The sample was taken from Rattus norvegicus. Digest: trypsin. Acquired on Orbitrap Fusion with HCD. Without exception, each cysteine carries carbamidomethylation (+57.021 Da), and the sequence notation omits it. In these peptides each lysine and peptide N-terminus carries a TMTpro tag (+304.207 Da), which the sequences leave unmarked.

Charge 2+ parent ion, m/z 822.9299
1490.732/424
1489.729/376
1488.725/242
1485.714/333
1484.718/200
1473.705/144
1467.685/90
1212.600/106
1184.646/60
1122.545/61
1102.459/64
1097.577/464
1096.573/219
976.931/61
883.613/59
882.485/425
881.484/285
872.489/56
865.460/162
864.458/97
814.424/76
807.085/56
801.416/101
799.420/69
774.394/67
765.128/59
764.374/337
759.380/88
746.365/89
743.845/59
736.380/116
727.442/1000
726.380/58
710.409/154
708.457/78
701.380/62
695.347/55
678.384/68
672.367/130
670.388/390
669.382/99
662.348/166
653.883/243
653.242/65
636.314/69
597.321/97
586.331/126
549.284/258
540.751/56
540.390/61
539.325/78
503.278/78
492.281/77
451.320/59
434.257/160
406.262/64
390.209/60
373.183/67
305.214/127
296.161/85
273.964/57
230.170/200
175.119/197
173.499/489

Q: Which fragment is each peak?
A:
mz,ion
175.12,y1
390.21,y3
586.33,y5
881.48,y8
1096.57,y10
434.26,b1
549.28,b2
636.31,b3
764.37,b4
373.18,y3-NH3
864.46,y8-NH3
746.37,b4-H2O
406.26,a1
736.38,a4
296.16,internal-PPT
492.28,internal-PPTPV
305.21,cleaved tag

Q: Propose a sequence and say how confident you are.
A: EDSQPPTPVSQR
Confidence: 0.99
Competing matches: -

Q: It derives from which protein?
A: Double PHD fingers 2 (Dpf2, A0ABK0LDI8), residues 256 to 267.

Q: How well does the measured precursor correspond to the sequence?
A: The computed m/z is 822.9293; the error is therefore +0.8 ppm.

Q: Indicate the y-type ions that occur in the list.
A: y1, y3, y5, y8 and y10.